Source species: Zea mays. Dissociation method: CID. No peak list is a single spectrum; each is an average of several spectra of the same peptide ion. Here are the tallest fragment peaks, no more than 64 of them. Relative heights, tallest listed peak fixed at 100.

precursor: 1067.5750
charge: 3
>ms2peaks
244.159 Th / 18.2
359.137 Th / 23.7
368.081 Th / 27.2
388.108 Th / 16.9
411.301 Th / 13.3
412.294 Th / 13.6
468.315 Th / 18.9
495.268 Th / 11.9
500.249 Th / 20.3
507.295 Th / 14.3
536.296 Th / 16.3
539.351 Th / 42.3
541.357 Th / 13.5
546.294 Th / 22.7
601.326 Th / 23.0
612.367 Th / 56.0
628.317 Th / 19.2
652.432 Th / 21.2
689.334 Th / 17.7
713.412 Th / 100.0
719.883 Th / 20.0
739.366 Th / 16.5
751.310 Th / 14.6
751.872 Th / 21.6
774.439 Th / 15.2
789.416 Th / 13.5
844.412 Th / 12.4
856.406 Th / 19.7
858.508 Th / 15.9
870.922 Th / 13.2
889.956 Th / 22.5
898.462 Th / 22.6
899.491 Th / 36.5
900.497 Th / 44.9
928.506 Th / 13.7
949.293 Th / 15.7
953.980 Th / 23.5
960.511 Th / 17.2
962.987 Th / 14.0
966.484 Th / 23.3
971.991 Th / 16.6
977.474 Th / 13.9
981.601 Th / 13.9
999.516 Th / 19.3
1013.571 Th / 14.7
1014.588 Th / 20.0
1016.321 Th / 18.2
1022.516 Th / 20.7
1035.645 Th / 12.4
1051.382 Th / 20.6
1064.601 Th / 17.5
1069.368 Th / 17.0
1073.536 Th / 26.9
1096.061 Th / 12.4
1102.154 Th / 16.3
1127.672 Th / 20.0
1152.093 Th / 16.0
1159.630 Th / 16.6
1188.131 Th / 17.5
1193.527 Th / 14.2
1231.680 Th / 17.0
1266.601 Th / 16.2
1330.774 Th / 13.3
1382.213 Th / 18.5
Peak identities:
- 612.367: y6
- 713.412: y7 +T
- 899.491: y8 +W
- 1159.630: y10 +FL
- 468.315: b5
- 539.351: b6 +A
- 652.432: b7 +I
- 1127.672: b11
- 507.295: FVFL internal
- 546.294: VFLW internal
Candidate: IALLGAIQSLFEGSMYTFVFLWTPALSPK
Reliability: very likely
Explained intensity: 26%
Bonds covered: 8 of 28